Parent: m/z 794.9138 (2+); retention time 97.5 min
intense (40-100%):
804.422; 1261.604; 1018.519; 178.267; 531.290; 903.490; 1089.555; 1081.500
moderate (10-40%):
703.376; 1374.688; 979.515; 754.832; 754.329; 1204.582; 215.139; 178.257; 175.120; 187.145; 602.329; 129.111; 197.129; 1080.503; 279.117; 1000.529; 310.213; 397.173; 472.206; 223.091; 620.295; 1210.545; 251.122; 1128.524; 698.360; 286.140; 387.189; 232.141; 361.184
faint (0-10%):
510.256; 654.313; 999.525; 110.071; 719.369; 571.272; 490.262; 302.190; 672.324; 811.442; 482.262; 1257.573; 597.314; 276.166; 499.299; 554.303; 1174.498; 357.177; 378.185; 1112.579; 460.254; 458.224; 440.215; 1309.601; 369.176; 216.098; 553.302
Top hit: ITLGDADVTTAPSATR [99%]
Mods: none
Chemical formula: C66H113N19O26
Intensity explained: 54%
Source protein: Probable branched-chain amino acid ABC transporter, ATP-binding protein (RHE_CH03449, Q2K4N0)
Location: 62-77
Taxon: Rhizobium etli
Matched peaks:
175.120 → y1
187.145 → a2
197.129 → b2-H2O
215.139 → b2
276.166 → y2
286.140 → LGD internal
310.213 → b3-H2O
357.177 → LGDA internal
387.189 → TLGD internal
482.262 → b5-H2O
531.290 → y5
553.302 → b6-H2O
602.329 → y6
703.376 → y7
804.422 → y8
903.490 → y9
1018.519 → y10
1089.555 → y11
1204.582 → y12
1261.604 → y13
1374.688 → y14

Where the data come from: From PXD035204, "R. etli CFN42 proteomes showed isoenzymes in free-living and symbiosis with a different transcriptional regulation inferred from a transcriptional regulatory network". The sample originates from Rhizobium etli CFN 42. Recorded for this sample: strain: CFN42; material: free-living cells; setting: free-living culture; time: 6 h growth; medium: minimal medium with ammonium chloride and succinate. Protein digestion was performed with trypsin. The instrument was LTQ, and the fragmentation method was HCD.